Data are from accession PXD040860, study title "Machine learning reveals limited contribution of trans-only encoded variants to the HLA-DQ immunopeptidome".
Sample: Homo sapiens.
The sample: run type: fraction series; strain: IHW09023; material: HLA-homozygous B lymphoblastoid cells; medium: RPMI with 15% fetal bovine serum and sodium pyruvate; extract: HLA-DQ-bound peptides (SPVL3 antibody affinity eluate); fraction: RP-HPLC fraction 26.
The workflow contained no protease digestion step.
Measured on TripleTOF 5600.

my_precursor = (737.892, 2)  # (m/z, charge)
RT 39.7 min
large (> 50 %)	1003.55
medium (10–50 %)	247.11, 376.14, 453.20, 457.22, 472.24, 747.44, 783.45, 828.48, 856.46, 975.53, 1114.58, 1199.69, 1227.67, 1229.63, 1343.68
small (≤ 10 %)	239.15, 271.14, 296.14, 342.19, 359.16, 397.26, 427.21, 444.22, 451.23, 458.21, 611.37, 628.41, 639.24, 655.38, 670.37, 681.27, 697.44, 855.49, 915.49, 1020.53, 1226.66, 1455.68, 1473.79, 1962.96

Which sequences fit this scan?
* LDLIRNMFPENL (confident, 99%)

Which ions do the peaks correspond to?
{"472.24": "y4", "342.19": "b3", "611.37": "b5", "856.46": "b7", "1003.55": "b8", "1229.63": "b10", "1343.68": "b11", "828.48": "a7", "975.53": "a8"}
Probable co-eluting peptide: RMATPLLMQALPM, charge 2, m/z 736.90; its peaks: y2 247.11, b6 670.37, b7 783.45, y10 1114.58, b11 1226.66